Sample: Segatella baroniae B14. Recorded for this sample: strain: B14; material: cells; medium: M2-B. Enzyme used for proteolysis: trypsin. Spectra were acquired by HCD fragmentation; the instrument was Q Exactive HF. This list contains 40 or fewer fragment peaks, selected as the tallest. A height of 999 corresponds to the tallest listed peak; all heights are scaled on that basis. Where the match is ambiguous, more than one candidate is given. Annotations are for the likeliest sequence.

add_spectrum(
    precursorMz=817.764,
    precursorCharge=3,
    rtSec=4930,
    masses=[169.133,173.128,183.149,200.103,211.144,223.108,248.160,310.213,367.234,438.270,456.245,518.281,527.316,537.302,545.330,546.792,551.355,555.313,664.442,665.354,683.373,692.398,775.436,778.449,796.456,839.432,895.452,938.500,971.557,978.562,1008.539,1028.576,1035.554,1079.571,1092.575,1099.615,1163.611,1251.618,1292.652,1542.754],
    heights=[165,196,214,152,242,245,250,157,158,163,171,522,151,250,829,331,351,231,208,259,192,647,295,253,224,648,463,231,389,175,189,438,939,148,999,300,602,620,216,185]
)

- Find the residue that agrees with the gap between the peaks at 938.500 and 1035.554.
  Subtraction gives 97.054, which matches the residue mass of proline (P) (97.053).

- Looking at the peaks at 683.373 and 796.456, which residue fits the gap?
  The interval measures 113.083 and matches leucine or isoleucine (L/I), residue mass 113.084.

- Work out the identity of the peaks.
  * 248.16 = y2 +TK
* 545.33 = y5 +PTV
* 692.40 = y6 +F
* 839.43 = y7 +M(+15.99)
* 938.50 = y8 +V
* 1035.55 = y9 +P
* 518.28 = y9^2+
* 1092.58 = y10 +G
* 546.79 = y10^2+
* 1163.61 = y11 +A
* 1292.65 = y12 +E
* 1542.75 = y14 +SY
* 456.25 = b5
* 555.31 = b6 +V
* 683.37 = b8 +GA
* 796.46 = b9 +I
* 527.32 = y5-H2O
* 775.44 = y7-CH4SO
* 971.56 = y9-CH4SO
* 1028.58 = y10-CH4SO
* 1099.62 = y11-CH4SO
* 537.30 = b6-H2O
* 778.45 = b9-H2O
* 978.56 = b11-H2O
* 183.15 = int(PL-CO)
* 211.14 = int(PL)
* 310.21 = int(PLV)
* 367.23 = int(PLVG)
* 438.27 = int(PLVGA)
* 551.36 = int(PLVGAI)

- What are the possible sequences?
  SGTPLVGAIISYEAGPVM(+15.99)FPTVTK
Confidence: high
Also possible: none
Likely also present: IATVGDAISYIEANAK (2+), giving y8 895.45, y9 1008.54, y10 1079.57, y12 1251.62